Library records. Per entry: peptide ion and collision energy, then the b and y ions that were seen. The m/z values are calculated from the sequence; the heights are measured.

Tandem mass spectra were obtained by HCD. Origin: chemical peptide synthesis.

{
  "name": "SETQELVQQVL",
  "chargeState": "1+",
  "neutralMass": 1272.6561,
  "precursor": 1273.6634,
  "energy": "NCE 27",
  "peaks": [
  {"x": 217.082, "height": 8, "label": "b2"},
  {"x": 446.188, "height": 13, "label": "b4"},
  {"x": 487.287, "height": 23, "label": "y4"},
  {"x": 575.231, "height": 48, "label": "b5"},
  {"x": 688.315, "height": 88, "label": "b6"},
  {"x": 787.383, "height": 100, "label": "b7"},
  {"x": 915.442, "height": 49, "label": "b8"},
  {"x": 1043.500, "height": 56, "label": "b9"},
  {"x": 1142.569, "height": 80, "label": "b10"}
]
}

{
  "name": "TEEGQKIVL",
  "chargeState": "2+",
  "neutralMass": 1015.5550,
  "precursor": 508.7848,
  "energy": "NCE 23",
  "peaks": [
  {"x": 132.102, "height": 51, "label": "y1"},
  {"x": 231.098, "height": 100, "label": "b2"},
  {"x": 231.170, "height": 53, "label": "y2"},
  {"x": 337.161, "height": 3, "label": "b6^2+"},
  {"x": 344.254, "height": 2, "label": "y3"},
  {"x": 360.140, "height": 18, "label": "b3"},
  {"x": 393.703, "height": 32, "label": "b7^2+"},
  {"x": 417.162, "height": 2, "label": "b4"},
  {"x": 443.237, "height": 51, "label": "b8^2+"},
  {"x": 458.261, "height": 5, "label": "y8^2+"},
  {"x": 472.349, "height": 7, "label": "y4"},
  {"x": 545.220, "height": 10, "label": "b5"},
  {"x": 600.408, "height": 4, "label": "y5"},
  {"x": 657.429, "height": 34, "label": "y6"},
  {"x": 673.315, "height": 26, "label": "b6"},
  {"x": 786.399, "height": 89, "label": "b7"},
  {"x": 885.468, "height": 76, "label": "b8"},
  {"x": 915.515, "height": 3, "label": "y8"}
]
}

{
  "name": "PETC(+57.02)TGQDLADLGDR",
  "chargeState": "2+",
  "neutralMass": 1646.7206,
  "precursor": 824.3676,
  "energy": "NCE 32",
  "peaks": [
  {"x": 175.119, "height": 37, "label": "y1"},
  {"x": 227.103, "height": 83, "label": "b2"},
  {"x": 290.146, "height": 6, "label": "y2"},
  {"x": 328.150, "height": 54, "label": "b3"},
  {"x": 347.167, "height": 35, "label": "y3"},
  {"x": 460.251, "height": 100, "label": "y4"},
  {"x": 488.181, "height": 15, "label": "b4"},
  {"x": 575.278, "height": 37, "label": "y5"},
  {"x": 589.229, "height": 10, "label": "b5"},
  {"x": 646.315, "height": 46, "label": "y6"},
  {"x": 660.796, "height": 5, "label": "y12^2+"},
  {"x": 711.320, "height": 10, "label": "y13^2+"},
  {"x": 759.400, "height": 60, "label": "y7"},
  {"x": 774.309, "height": 9, "label": "b7"},
  {"x": 874.427, "height": 54, "label": "y8"},
  {"x": 889.336, "height": 16, "label": "b8"},
  {"x": 1002.485, "height": 20, "label": "y9"},
  {"x": 1059.506, "height": 98, "label": "y10"},
  {"x": 1073.457, "height": 3, "label": "b10"},
  {"x": 1160.554, "height": 72, "label": "y11"},
  {"x": 1188.484, "height": 13, "label": "b11"},
  {"x": 1320.585, "height": 38, "label": "y12"},
  {"x": 1421.633, "height": 59, "label": "y13"},
  {"x": 1473.616, "height": 1, "label": "b14"},
  {"x": 1550.675, "height": 10, "label": "y14"}
]
}

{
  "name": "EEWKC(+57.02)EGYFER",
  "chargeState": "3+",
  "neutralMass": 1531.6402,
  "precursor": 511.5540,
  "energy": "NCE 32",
  "peaks": [
  {"x": 175.119, "height": 25, "label": "y1"},
  {"x": 226.119, "height": 9, "label": "y3^2+"},
  {"x": 259.092, "height": 5, "label": "b2"},
  {"x": 287.137, "height": 4, "label": "b4^2+"},
  {"x": 304.162, "height": 24, "label": "y2"},
  {"x": 307.650, "height": 4, "label": "y4^2+"},
  {"x": 451.230, "height": 100, "label": "y3"},
  {"x": 480.698, "height": 2, "label": "y7^2+"},
  {"x": 544.745, "height": 27, "label": "y8^2+"},
  {"x": 573.267, "height": 1, "label": "b4"},
  {"x": 614.293, "height": 34, "label": "y4"},
  {"x": 637.785, "height": 11, "label": "y9^2+"},
  {"x": 671.315, "height": 50, "label": "y5"},
  {"x": 800.357, "height": 14, "label": "y6"},
  {"x": 960.388, "height": 34, "label": "y7"},
  {"x": 1088.483, "height": 2, "label": "y8"}
]
}

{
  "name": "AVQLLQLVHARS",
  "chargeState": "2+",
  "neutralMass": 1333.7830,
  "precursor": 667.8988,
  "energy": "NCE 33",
  "peaks": [
  {"x": 171.113, "height": 26, "label": "b2"},
  {"x": 262.151, "height": 8, "label": "y2"},
  {"x": 299.171, "height": 100, "label": "b3"},
  {"x": 333.188, "height": 20, "label": "y3"},
  {"x": 405.733, "height": 3, "label": "y7^2+"},
  {"x": 412.255, "height": 37, "label": "b4"},
  {"x": 462.275, "height": 8, "label": "y8^2+"},
  {"x": 470.247, "height": 47, "label": "y4"},
  {"x": 518.817, "height": 7, "label": "y9^2+"},
  {"x": 525.340, "height": 11, "label": "b5"},
  {"x": 569.315, "height": 40, "label": "y5"},
  {"x": 582.846, "height": 15, "label": "y10^2+"},
  {"x": 615.378, "height": 3, "label": "b11^2+"},
  {"x": 632.380, "height": 4, "label": "y11^2+"},
  {"x": 653.398, "height": 4, "label": "b6"},
  {"x": 682.399, "height": 40, "label": "y6"},
  {"x": 766.482, "height": 5, "label": "b7"},
  {"x": 810.458, "height": 76, "label": "y7"},
  {"x": 865.551, "height": 2, "label": "b8"},
  {"x": 923.542, "height": 65, "label": "y8"},
  {"x": 1002.609, "height": 2, "label": "b9"},
  {"x": 1036.626, "height": 39, "label": "y9"},
  {"x": 1164.685, "height": 16, "label": "y10"}
]
}

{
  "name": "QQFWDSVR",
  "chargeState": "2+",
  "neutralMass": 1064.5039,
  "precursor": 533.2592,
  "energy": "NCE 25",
  "peaks": [
  {"x": 175.119, "height": 15, "label": "y1"},
  {"x": 257.124, "height": 21, "label": "b2"},
  {"x": 274.187, "height": 8, "label": "y2"},
  {"x": 331.666, "height": 4, "label": "y5^2+"},
  {"x": 361.219, "height": 43, "label": "y3"},
  {"x": 404.193, "height": 4, "label": "b3"},
  {"x": 405.201, "height": 42, "label": "y6^2+"},
  {"x": 469.230, "height": 1, "label": "y7^2+"},
  {"x": 476.246, "height": 100, "label": "y4"},
  {"x": 662.326, "height": 94, "label": "y5"},
  {"x": 809.394, "height": 99, "label": "y6"},
  {"x": 937.453, "height": 5, "label": "y7"}
]
}

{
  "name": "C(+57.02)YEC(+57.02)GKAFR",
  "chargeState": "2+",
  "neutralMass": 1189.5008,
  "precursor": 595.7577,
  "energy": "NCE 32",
  "peaks": [
  {"x": 175.119, "height": 21, "label": "y1"},
  {"x": 322.187, "height": 11, "label": "y2"},
  {"x": 324.101, "height": 30, "label": "b2"},
  {"x": 369.689, "height": 13, "label": "y6^2+"},
  {"x": 393.224, "height": 26, "label": "y3"},
  {"x": 434.211, "height": 10, "label": "y7^2+"},
  {"x": 453.144, "height": 25, "label": "b3"},
  {"x": 515.742, "height": 17, "label": "y8^2+"},
  {"x": 521.319, "height": 7, "label": "y4"},
  {"x": 578.341, "height": 37, "label": "y5"},
  {"x": 613.174, "height": 2, "label": "b4"},
  {"x": 738.372, "height": 72, "label": "y6"},
  {"x": 867.414, "height": 100, "label": "y7"},
  {"x": 869.328, "height": 2, "label": "b7"},
  {"x": 1016.396, "height": 1, "label": "b8"},
  {"x": 1030.477, "height": 15, "label": "y8"}
]
}

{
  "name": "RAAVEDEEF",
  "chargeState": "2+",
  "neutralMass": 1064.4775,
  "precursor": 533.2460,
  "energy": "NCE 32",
  "peaks": [
  {"x": 166.086, "height": 100, "label": "y1"},
  {"x": 228.146, "height": 2, "label": "b2"},
  {"x": 264.150, "height": 1, "label": "b5^2+"},
  {"x": 295.129, "height": 3, "label": "y2"},
  {"x": 299.183, "height": 5, "label": "b3"},
  {"x": 398.251, "height": 24, "label": "b4"},
  {"x": 527.294, "height": 30, "label": "b5"},
  {"x": 642.321, "height": 62, "label": "b6"},
  {"x": 771.363, "height": 64, "label": "b7"},
  {"x": 900.406, "height": 55, "label": "b8"}
]
}

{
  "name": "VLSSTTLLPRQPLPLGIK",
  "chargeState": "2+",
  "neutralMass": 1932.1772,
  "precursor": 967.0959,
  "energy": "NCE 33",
  "peaks": [
  {"x": 147.113, "height": 16, "label": "y1"},
  {"x": 213.160, "height": 17, "label": "b2"},
  {"x": 260.197, "height": 7, "label": "y2"},
  {"x": 300.192, "height": 9, "label": "b3"},
  {"x": 317.218, "height": 27, "label": "y3"},
  {"x": 430.302, "height": 1, "label": "y4"},
  {"x": 488.271, "height": 1, "label": "b5"},
  {"x": 527.355, "height": 61, "label": "y5"},
  {"x": 559.856, "height": 4, "label": "y10^2+"},
  {"x": 589.319, "height": 6, "label": "b6"},
  {"x": 598.854, "height": 1, "label": "b11^2+"},
  {"x": 616.398, "height": 1, "label": "y11^2+"},
  {"x": 672.940, "height": 4, "label": "y12^2+"},
  {"x": 702.403, "height": 9, "label": "b7"},
  {"x": 723.464, "height": 6, "label": "y13^2+"},
  {"x": 737.492, "height": 10, "label": "y7"},
  {"x": 752.448, "height": 2, "label": "b14^2+"},
  {"x": 773.988, "height": 4, "label": "y14^2+"},
  {"x": 815.487, "height": 5, "label": "b8"},
  {"x": 817.504, "height": 10, "label": "y15^2+"},
  {"x": 837.501, "height": 2, "label": "b16^2+"},
  {"x": 861.020, "height": 27, "label": "y16^2+"},
  {"x": 917.562, "height": 12, "label": "y17^2+"},
  {"x": 1021.652, "height": 5, "label": "y9"},
  {"x": 1068.641, "height": 4, "label": "b10"},
  {"x": 1118.704, "height": 100, "label": "y10"},
  {"x": 1196.700, "height": 10, "label": "b11"},
  {"x": 1231.788, "height": 28, "label": "y11"},
  {"x": 1344.873, "height": 12, "label": "y12"},
  {"x": 1406.837, "height": 32, "label": "b13"},
  {"x": 1445.920, "height": 12, "label": "y13"},
  {"x": 1546.968, "height": 6, "label": "y14"},
  {"x": 1616.973, "height": 5, "label": "b15"},
  {"x": 1634.000, "height": 2, "label": "y15"},
  {"x": 1673.995, "height": 4, "label": "b16"},
  {"x": 1721.032, "height": 4, "label": "y16"},
  {"x": 1787.079, "height": 1, "label": "b17"}
]
}

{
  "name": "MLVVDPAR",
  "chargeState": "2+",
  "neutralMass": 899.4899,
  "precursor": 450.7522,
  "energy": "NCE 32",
  "peaks": [
  {"x": 175.119, "height": 7, "label": "y1"},
  {"x": 245.132, "height": 46, "label": "b2"},
  {"x": 343.209, "height": 100, "label": "y3"},
  {"x": 344.200, "height": 17, "label": "b3"},
  {"x": 458.236, "height": 18, "label": "y4"},
  {"x": 557.304, "height": 42, "label": "y5"},
  {"x": 558.296, "height": 9, "label": "b5"},
  {"x": 656.373, "height": 75, "label": "y6"},
  {"x": 769.457, "height": 14, "label": "y7"}
]
}

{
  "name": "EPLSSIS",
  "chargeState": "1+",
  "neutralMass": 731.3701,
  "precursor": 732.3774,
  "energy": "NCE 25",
  "peaks": [
  {"x": 219.134, "height": 7, "label": "y2"},
  {"x": 306.166, "height": 5, "label": "y3"},
  {"x": 340.187, "height": 16, "label": "b3"},
  {"x": 393.198, "height": 23, "label": "y4"},
  {"x": 427.219, "height": 17, "label": "b4"},
  {"x": 506.282, "height": 8, "label": "y5"},
  {"x": 514.251, "height": 32, "label": "b5"},
  {"x": 603.335, "height": 9, "label": "y6"},
  {"x": 627.335, "height": 100, "label": "b6"}
]
}

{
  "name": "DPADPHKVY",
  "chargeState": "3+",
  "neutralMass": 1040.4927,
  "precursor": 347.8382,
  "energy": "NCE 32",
  "peaks": [
  {"x": 182.081, "height": 42, "label": "y1"},
  {"x": 213.087, "height": 18, "label": "b2"},
  {"x": 273.655, "height": 18, "label": "y4^2+"},
  {"x": 281.150, "height": 5, "label": "y2"},
  {"x": 284.124, "height": 68, "label": "b3"},
  {"x": 322.182, "height": 100, "label": "y5^2+"},
  {"x": 379.695, "height": 2, "label": "y6^2+"},
  {"x": 399.151, "height": 10, "label": "b4"},
  {"x": 409.245, "height": 19, "label": "y3"},
  {"x": 415.214, "height": 2, "label": "y7^2+"},
  {"x": 546.303, "height": 28, "label": "y4"},
  {"x": 643.356, "height": 9, "label": "y5"}
]
}

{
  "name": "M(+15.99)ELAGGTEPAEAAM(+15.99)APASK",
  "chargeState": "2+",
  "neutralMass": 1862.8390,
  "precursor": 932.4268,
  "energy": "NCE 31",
  "peaks": [
  {"x": 147.113, "height": 5, "label": "y1"},
  {"x": 234.145, "height": 12, "label": "y2"},
  {"x": 402.235, "height": 59, "label": "y4"},
  {"x": 461.206, "height": 8, "label": "b4"},
  {"x": 473.272, "height": 18, "label": "y5"},
  {"x": 530.261, "height": 8, "label": "y11^2+"},
  {"x": 575.249, "height": 2, "label": "b6"},
  {"x": 620.307, "height": 12, "label": "y6"},
  {"x": 676.297, "height": 6, "label": "b7"},
  {"x": 691.344, "height": 20, "label": "y7"},
  {"x": 762.381, "height": 23, "label": "y8"},
  {"x": 805.340, "height": 4, "label": "b8"},
  {"x": 891.424, "height": 11, "label": "y9"},
  {"x": 962.461, "height": 6, "label": "y10"},
  {"x": 1059.514, "height": 100, "label": "y11"},
  {"x": 1188.557, "height": 14, "label": "y12"},
  {"x": 1289.604, "height": 7, "label": "y13"},
  {"x": 1346.626, "height": 9, "label": "y14"},
  {"x": 1403.647, "height": 16, "label": "y15"}
]
}